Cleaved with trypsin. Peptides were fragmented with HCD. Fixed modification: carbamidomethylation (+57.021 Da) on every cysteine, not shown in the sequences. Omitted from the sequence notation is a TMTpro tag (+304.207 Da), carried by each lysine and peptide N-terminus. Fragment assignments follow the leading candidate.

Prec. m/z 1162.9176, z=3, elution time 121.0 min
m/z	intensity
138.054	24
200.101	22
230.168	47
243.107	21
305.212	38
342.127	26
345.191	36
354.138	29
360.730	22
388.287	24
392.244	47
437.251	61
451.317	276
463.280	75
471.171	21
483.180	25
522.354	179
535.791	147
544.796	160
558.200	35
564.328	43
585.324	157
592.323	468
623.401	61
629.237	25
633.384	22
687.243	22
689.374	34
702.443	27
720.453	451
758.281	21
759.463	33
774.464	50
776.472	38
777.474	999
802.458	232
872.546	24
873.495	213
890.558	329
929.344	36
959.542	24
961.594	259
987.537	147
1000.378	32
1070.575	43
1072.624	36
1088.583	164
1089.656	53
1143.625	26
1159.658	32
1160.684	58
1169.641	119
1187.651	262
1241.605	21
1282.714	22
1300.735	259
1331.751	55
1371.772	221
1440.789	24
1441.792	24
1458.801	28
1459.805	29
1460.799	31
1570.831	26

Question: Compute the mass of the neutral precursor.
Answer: The value is 3485.731 Da, the product of (m/z − 1.00728) and 3.

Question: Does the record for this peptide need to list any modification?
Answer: Reportable modification: yes; phosphorylation on T14.

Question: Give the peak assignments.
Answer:
AQ internal: 200.101
GNA internal: 243.107
cleaved tag: 305.212
y4^2: 360.730
b1: 392.244
y1: 451.317
b2: 463.280
y2: 522.354
a3: 564.328
b3: 592.323
y3: 623.401
b4: 689.374
y4-H2O: 702.443
y4: 720.453
y5-H2O: 759.463
a5: 774.464
y5: 777.474
b5: 802.458
y6-H2O: 872.546
b6: 873.495
y6: 890.558
a7: 959.542
y7: 961.594
b7: 987.537
b8-H2O: 1070.575
y8-NH3: 1072.624
b8: 1088.583
y8: 1089.656
a9: 1159.658
y9: 1160.684
b9-H2O: 1169.641
b9: 1187.651
y21-H2O^2: 1241.605
b10-H2O: 1282.714
b10: 1300.735
y11: 1331.751
b11: 1371.772
b12-H2O: 1440.789
b12-H2O M+1: 1441.792
b12: 1458.801
b12 M+1: 1459.805
y12: 1460.799
b13-NH3: 1570.831

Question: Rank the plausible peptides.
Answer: SAEPLANTVLASET(+79.97)EEEGNAQALGPTAK, 0.90; or SAEPLANTVLAS(+79.97)ETEEEGNAQALGPTAK, 0.10

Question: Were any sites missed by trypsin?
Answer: Missed sites: 0.

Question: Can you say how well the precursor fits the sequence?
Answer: The theoretical value, m/z 1162.9214, yields a relative error of -3.3 ppm.

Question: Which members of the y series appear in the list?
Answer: y1, y2, y3, y4, y5, y6, y7, y8, y9, y11 and y12.

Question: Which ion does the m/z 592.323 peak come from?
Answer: m/z 592.323 is assigned as b3, that is, the first 3 residues (SAE), charge 1+.